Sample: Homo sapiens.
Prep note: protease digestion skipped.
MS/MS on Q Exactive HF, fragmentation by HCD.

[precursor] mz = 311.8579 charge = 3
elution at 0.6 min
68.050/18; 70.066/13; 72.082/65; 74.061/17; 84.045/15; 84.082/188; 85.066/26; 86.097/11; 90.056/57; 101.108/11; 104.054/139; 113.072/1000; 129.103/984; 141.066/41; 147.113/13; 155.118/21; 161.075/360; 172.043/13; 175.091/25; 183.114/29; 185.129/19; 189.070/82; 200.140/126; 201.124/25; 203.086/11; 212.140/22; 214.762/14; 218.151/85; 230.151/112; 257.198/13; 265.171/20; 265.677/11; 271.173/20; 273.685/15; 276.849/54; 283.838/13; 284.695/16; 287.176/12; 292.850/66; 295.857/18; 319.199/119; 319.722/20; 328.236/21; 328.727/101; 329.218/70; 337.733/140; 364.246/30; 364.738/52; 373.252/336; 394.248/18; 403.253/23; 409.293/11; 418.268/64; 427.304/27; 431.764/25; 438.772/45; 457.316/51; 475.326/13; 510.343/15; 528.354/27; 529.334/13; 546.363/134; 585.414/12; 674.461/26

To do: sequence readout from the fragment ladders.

The 3+ precursor ion, m/z 311.8579, has neutral mass 932.552 Da.

For the y series, read from the C-terminus and start from water plus a proton (19.018):
y1 90.056: +71.038 = A
y2 218.151: +128.095 = K
y3 319.199: +101.048 = T
y4 418.268: +99.069 = V
y5 546.363: +128.095 = K
y6 674.461: +128.098 = K
The last y ion falls 259.10 short of MH+, which corresponds to a gap that may be C + R, or M + Q (this step gives no order)

The steps fix [259.10 Da]KKVTKA, where a mass stands for residues that they leave open.

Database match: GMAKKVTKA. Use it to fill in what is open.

- GMA: calculated 259.099, observed 259.10
Whole peptide: calculated 932.548 Da, measured 932.552.

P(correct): 99%
Annotated peaks:
- 72.082: imm V
- 74.061: imm T
- 84.082: imm K-NH3
- 90.056: y1
- 101.108: imm K
- 104.054: imm M
- 161.075: a2
- 189.070: b2
- 200.140: y2-H2O
- 201.124: y2-NH3
- 218.151: y2
- 265.171: y5-NH3²⁺
- 273.685: y5²⁺
- 292.850: y8³⁺
- 319.199: y3
- 328.236: int. AKK
- 328.727: y6-H2O²⁺
- 329.218: y6-NH3²⁺
- 337.733: y6²⁺
- 364.246: y7-H2O²⁺
- 364.738: y7-NH3²⁺
- 373.252: y7²⁺
- 418.268: y4
- 427.304: int. AKKV
- 438.772: y8²⁺
- 457.316: int. KKVT
- 528.354: y5-H2O
- 529.334: y5-NH3
- 546.363: y5
- 674.461: y6